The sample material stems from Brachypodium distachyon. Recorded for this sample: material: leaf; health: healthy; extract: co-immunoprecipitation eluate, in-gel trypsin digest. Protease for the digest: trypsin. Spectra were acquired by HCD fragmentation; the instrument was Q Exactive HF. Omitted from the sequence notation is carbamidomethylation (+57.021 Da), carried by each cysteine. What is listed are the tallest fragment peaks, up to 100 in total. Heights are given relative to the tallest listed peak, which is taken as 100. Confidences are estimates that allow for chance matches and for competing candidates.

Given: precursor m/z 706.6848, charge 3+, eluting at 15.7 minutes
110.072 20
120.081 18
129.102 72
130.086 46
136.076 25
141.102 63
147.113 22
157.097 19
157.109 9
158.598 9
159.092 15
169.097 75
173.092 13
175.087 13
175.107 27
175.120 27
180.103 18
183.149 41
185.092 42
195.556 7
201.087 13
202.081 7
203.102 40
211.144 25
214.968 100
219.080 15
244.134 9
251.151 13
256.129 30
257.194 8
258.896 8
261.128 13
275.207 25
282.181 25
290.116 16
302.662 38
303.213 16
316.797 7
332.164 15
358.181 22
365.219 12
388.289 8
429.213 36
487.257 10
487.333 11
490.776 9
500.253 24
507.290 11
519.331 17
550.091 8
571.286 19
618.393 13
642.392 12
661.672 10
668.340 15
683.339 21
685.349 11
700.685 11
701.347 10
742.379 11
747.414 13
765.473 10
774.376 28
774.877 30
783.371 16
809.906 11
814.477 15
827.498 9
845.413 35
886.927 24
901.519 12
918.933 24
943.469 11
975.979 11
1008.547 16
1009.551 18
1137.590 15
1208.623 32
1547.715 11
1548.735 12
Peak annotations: 147.11 y_1 +K | 303.21 y_2 +R | 487.33 y_4 +AL | 774.38 y_12^2+ | 809.91 y_13^2+ +A | 845.41 y_14^2+ +A | 918.93 y_15^2+ +M(ox) | 169.10 b_2 +AP | 282.18 b_3 +L | 429.21 b_4 +M(ox) | 500.25 b_5 +A | 571.29 b_6 +A | 668.34 b_7 +P | 783.37 b_8 +D | 129.10 y_1-18 | 130.09 y_1-17 | 742.38 y_12-64^2+ | 886.93 y_15-64^2+ | 365.22 b_4-64 | 507.29 b_6-64 | 141.10 a_2 | 685.35 precursor-64^3+ | 700.69 precursor-18^3+ | 290.12 int M(ox)AA | 332.16 int LM(ox)A | 358.18 int PLM(ox) | 159.09 W immonium | 774.88 y_12^2+ iso1
Candidate sequences:
* APLM(ox)AAPDWEEKEM(ox)ALRK, 85%
* APLM(ox)AAPDW(ox)EEKEMALRK, 15%
Positional isomers that this scan does not fully resolve.
PTMs: oxidation on M4 and oxidation on M14
Molecular formula: C92H148N24O29S2
Bonds covered: 10 of 17
Neutral mass: 2117.033 Da
Probable second peptide in the scan: TTAENEFVMLKK [z=2] - 203.10 b_2 | 275.21 y_2 | 388.29 y_3 | 519.33 y_4 | 1008.55 y_8 | 1137.59 y_9